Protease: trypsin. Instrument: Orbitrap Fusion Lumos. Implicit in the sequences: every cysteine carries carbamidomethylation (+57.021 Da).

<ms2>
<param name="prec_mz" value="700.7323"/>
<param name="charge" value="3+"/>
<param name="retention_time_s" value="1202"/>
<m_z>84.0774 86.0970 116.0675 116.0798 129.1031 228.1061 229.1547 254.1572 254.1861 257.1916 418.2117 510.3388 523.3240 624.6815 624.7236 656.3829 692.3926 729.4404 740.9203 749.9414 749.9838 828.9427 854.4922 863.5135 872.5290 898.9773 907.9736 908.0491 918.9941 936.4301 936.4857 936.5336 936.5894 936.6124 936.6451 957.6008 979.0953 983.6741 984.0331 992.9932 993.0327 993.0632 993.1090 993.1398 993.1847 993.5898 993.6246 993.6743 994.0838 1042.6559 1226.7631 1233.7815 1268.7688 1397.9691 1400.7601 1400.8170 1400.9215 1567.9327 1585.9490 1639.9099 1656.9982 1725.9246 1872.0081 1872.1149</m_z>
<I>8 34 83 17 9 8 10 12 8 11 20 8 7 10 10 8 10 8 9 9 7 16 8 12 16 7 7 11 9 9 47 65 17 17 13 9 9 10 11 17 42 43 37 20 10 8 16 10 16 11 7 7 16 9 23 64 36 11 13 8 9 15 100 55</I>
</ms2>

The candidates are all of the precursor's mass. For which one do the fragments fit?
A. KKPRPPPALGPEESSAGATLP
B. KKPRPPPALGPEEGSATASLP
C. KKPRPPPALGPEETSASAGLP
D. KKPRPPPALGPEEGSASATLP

(C)

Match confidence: 0.99
Fragment ions:
ion	m/z
imm. K-NH3	84.0774
imm. L/I	86.0970
y1	116.0675
b2 2+	129.1031
y2	229.1547
b2	257.1916
b4	510.3388
b14-H2O 2+	740.9203
b14 2+	749.9414
b16 2+	828.9427
b8-H2O	854.4922
b8	872.5290
b18-H2O 2+	898.9773
b18 2+	907.9736
b19 2+	936.4857
b20-H2O 2+	984.0331
b20 2+	993.0327
b10	1042.6559
b12	1268.7688
b16-NH3	1639.9099
b17-H2O	1725.9246
b19	1872.0081